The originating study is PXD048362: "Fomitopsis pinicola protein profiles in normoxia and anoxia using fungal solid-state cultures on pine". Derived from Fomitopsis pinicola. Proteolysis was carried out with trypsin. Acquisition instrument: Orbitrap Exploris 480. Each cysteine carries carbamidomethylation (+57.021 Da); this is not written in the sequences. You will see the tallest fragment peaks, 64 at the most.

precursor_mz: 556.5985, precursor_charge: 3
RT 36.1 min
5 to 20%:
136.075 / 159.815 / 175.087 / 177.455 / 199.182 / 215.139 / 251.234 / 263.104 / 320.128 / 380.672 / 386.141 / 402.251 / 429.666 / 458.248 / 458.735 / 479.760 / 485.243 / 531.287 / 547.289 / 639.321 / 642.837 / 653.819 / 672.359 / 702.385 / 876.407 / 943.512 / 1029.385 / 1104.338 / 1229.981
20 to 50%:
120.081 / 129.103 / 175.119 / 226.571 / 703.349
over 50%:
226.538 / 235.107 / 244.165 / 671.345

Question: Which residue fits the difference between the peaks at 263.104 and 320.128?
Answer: A difference of 57.024 is observed; it matches glycine (G), residue mass 57.021.

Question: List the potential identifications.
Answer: DFGATNM(ox)RLDEGAVR, probability 99%

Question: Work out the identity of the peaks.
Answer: [(175.119, "y1+"), (402.251, "y4+"), (531.287, "y5+"), (458.248, "y8++"), (639.321, "y11++"), (703.349, "y13++"), (263.104, "b2+"), (320.128, "b3+"), (671.345, "y13-CH4SO++"), (235.107, "a2+"), (120.081, "Imm-F")]

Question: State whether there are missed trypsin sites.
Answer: Missed sites: 1, after R8.